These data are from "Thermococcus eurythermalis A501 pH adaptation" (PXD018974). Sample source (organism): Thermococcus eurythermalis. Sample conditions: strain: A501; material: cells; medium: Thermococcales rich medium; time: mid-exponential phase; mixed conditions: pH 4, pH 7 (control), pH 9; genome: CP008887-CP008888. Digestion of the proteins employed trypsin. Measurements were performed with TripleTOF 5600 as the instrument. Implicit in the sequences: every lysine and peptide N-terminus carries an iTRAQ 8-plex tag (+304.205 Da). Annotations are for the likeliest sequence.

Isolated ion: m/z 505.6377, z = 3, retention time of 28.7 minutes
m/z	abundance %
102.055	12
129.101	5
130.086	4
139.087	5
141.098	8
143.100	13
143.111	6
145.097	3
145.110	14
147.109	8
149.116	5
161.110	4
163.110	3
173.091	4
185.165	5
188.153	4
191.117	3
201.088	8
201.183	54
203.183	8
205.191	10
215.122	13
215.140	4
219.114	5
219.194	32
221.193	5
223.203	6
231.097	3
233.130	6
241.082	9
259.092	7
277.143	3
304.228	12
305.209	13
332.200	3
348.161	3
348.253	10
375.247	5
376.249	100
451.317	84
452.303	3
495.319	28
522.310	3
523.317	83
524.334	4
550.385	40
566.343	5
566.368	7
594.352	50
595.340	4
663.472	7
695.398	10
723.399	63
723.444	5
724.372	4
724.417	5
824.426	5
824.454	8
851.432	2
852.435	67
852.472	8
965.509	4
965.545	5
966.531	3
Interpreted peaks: y1 451.32, y2 550.39, y3 663.47, b1 376.25, b2 523.32, b3 594.35, b4 723.40, b5 852.44, b6 965.51, a1 348.25, a2 495.32, a3 566.37, a4 695.40, a5 824.45, int. AE-CO 173.09, int. FA-CO 191.12, int. AE 201.09, int. FA 219.11, int. EE-CO 231.10, int. EE-H2O 241.08, int. EE 259.09, immonium E 102.06, tag ion 305.21
Interpretation: AFAEELVK
Reliability: 0.99
Modifications: only the fixed ones
Formula: C56[13C]14H115N15[15N]2O19
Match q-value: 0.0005
Organism: Thermococcus eurythermalis
Measured neutral mass: 1513.891 Da